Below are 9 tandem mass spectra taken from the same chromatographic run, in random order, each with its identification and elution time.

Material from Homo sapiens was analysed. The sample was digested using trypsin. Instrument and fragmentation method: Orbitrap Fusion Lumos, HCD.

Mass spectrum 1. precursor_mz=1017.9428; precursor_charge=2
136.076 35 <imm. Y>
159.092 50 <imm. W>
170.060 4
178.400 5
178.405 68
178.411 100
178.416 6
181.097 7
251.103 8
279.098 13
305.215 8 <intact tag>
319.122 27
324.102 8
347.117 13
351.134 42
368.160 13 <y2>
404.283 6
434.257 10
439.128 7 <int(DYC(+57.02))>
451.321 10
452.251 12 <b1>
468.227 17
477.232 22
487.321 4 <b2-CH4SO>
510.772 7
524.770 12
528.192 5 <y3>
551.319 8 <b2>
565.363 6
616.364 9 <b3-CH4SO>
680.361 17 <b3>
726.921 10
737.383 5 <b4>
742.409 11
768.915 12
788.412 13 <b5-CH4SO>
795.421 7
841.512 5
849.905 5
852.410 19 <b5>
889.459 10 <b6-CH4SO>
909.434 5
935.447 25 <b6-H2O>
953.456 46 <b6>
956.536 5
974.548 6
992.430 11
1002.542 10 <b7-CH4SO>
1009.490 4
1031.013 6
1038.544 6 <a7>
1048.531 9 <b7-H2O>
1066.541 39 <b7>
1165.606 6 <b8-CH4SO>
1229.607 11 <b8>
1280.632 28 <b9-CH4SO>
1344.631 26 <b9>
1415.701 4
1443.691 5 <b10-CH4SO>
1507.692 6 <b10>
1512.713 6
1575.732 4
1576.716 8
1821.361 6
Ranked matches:
1) (+304.21)-M(+15.99)VEGDTIYDYC(+57.02)WY: 0.99
RT (min): 70.2

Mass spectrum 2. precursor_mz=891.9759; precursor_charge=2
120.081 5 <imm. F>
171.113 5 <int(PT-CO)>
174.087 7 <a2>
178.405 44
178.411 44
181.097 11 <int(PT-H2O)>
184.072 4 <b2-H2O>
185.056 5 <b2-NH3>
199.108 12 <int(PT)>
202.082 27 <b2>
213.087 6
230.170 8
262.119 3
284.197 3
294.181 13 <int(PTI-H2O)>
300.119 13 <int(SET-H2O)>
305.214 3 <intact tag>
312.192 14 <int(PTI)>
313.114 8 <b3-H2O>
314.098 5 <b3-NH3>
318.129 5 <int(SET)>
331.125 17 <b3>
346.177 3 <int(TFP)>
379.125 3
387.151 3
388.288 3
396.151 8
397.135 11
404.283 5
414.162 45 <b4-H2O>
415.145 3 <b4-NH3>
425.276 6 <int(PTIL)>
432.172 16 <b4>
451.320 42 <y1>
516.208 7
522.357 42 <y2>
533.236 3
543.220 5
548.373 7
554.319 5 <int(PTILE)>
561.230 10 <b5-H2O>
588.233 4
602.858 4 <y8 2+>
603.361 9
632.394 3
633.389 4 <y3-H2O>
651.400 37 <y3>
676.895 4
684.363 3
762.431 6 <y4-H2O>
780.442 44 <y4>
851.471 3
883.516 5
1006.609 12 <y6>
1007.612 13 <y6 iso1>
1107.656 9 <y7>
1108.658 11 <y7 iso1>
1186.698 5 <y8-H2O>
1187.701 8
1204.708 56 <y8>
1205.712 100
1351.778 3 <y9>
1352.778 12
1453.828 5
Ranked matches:
1) NSETFPTILEEAK(+304.21): 0.99
RT (min): 58.3

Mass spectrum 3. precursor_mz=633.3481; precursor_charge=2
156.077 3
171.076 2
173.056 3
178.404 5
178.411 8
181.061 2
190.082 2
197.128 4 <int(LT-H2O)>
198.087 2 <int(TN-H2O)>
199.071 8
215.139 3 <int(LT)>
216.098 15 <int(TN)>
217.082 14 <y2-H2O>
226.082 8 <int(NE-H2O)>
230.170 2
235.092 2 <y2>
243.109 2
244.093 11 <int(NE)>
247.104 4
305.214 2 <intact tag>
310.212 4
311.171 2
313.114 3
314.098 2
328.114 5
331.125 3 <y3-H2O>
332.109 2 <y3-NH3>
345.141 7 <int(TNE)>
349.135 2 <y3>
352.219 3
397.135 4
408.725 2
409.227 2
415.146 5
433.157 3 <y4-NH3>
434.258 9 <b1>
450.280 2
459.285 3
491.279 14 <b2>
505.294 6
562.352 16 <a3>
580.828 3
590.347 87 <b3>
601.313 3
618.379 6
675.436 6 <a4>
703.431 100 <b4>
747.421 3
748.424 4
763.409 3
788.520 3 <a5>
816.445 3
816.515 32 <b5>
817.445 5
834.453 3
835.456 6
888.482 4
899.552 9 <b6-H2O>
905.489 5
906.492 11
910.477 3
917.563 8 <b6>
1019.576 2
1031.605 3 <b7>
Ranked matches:
1) (+304.21)-EGVILTNES: 0.99
RT (min): 27.5

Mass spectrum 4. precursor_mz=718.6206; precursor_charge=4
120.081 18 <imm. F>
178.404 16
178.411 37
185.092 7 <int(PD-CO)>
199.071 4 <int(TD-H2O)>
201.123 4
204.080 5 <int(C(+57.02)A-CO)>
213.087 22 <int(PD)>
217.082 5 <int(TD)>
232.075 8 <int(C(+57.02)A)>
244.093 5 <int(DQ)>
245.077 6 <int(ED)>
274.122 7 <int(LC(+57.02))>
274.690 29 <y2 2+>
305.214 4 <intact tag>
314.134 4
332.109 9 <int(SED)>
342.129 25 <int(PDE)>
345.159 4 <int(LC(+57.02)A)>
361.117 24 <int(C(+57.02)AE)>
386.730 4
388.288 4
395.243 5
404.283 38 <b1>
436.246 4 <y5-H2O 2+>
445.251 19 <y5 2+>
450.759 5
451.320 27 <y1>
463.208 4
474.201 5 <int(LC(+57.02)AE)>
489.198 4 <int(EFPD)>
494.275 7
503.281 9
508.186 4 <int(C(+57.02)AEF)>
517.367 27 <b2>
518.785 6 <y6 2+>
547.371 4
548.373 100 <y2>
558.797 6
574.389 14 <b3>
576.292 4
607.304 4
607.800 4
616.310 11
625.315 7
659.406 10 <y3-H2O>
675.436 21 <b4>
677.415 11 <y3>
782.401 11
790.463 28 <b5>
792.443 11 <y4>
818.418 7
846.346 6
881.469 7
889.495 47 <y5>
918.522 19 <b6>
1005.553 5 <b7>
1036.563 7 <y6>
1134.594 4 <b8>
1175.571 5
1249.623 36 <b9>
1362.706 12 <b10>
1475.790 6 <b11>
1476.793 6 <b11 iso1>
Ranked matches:
1) (+304.21)-VLGTDQSEDILC(+57.02)AEFPDEPK(+304.21): 0.99
RT (min): 82.5

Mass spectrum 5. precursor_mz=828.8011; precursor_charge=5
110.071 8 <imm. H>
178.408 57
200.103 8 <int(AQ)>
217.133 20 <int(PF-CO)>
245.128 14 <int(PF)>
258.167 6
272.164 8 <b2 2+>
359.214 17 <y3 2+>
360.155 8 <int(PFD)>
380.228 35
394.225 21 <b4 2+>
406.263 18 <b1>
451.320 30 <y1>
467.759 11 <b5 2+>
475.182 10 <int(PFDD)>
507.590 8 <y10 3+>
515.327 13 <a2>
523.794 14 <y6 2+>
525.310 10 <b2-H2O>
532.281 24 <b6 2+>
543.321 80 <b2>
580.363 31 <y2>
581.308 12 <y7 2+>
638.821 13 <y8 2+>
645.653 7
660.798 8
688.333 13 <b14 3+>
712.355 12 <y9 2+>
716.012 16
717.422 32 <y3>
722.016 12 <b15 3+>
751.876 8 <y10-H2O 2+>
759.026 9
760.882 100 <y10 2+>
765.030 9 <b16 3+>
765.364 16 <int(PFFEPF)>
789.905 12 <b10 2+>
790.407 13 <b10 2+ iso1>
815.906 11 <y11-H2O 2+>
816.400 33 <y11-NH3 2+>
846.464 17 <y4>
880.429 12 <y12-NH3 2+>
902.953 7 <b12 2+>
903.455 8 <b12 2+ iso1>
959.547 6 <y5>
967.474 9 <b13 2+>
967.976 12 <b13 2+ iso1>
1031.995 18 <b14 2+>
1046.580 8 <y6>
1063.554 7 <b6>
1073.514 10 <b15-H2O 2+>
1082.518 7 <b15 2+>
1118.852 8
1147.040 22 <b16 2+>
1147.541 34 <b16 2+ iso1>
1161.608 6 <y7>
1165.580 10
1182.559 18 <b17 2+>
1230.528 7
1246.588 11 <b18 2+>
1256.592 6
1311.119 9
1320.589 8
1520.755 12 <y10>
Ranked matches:
1) (+304.21)-THPFFEPFRDPEEETEAQQPFDDSLEHEK(+304.21): 0.99
RT (min): 57.3

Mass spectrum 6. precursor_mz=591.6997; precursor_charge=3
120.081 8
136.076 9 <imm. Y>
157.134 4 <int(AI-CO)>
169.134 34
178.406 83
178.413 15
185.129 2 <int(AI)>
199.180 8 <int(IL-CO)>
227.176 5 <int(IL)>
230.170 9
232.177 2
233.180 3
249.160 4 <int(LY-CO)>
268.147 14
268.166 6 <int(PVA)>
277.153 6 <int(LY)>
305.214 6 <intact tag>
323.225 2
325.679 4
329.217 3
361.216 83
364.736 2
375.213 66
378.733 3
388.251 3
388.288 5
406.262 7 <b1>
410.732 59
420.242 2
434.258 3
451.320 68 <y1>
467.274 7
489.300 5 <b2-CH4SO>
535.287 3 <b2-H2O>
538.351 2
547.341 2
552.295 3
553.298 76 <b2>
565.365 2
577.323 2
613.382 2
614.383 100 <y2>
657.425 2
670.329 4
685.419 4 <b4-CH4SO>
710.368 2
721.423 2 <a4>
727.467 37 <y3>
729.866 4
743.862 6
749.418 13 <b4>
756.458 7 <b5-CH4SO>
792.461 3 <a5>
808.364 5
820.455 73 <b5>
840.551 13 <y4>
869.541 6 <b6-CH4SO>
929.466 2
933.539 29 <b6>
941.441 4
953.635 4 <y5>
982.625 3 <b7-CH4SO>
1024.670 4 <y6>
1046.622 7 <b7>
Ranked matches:
1) (+304.21)-TM(+15.99)PVAILLYK(+304.21): 0.99
RT (min): 79.7

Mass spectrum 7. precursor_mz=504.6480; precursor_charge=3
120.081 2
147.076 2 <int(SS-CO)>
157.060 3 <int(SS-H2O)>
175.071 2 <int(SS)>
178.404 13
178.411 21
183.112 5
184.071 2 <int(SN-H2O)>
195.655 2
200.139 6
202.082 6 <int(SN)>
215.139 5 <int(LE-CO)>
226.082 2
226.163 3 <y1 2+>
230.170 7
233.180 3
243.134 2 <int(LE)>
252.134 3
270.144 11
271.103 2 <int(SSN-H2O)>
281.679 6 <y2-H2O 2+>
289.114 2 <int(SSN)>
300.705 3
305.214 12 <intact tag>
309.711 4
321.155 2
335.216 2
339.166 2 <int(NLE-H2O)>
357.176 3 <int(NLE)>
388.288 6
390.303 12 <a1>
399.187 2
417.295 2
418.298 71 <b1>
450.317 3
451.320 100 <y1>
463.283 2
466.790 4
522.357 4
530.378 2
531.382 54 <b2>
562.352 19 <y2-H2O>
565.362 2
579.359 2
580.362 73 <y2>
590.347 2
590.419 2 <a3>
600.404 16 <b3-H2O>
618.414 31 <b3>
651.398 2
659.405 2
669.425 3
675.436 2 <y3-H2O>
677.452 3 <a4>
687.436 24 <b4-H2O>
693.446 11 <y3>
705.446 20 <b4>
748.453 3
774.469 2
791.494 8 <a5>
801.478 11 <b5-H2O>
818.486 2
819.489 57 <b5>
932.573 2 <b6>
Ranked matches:
1) (+304.21)-IISSNLEK(+304.21): 0.99
RT (min): 34.9

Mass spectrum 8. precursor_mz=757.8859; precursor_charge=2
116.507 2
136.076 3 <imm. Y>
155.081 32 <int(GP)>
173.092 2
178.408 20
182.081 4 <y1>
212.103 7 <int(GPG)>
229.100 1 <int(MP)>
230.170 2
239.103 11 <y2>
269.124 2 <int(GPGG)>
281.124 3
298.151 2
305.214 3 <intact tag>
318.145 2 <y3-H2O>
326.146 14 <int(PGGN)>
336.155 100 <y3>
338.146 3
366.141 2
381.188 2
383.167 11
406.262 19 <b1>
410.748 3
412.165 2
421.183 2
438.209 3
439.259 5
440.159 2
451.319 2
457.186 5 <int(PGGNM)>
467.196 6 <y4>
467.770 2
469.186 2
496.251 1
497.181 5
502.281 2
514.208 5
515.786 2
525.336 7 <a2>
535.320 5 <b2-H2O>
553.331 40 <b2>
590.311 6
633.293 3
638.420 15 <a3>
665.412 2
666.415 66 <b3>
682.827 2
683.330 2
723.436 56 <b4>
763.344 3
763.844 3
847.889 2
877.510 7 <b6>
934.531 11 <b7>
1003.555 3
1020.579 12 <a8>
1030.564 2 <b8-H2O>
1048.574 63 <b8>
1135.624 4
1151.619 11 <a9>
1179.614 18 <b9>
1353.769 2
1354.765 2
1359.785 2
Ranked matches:
1) (+304.21)-TFIGPGGNMPGY: 0.99
RT (min): 57.6

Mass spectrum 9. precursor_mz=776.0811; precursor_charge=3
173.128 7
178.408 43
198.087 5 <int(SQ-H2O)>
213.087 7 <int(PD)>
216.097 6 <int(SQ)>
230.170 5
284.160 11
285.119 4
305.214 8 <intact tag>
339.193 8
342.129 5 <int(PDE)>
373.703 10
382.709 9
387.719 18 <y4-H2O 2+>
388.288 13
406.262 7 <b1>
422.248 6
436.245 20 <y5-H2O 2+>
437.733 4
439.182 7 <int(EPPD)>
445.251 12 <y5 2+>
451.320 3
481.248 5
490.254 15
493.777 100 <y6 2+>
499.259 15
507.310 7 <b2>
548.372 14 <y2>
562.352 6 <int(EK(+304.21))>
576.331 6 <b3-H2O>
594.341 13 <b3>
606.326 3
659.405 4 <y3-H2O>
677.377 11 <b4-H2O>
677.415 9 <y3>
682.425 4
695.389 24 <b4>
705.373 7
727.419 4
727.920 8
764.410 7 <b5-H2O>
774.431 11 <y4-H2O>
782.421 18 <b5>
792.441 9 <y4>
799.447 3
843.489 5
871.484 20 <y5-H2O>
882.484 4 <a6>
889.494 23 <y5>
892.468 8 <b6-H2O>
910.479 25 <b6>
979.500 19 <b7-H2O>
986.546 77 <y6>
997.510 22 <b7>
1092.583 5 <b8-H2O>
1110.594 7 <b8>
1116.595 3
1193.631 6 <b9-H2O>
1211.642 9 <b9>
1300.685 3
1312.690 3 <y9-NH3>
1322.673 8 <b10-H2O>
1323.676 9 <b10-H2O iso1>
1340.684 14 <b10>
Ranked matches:
1) (+304.21)-TTSTSQSLTEPPDEK(+304.21)P: 0.99
RT (min): 21.0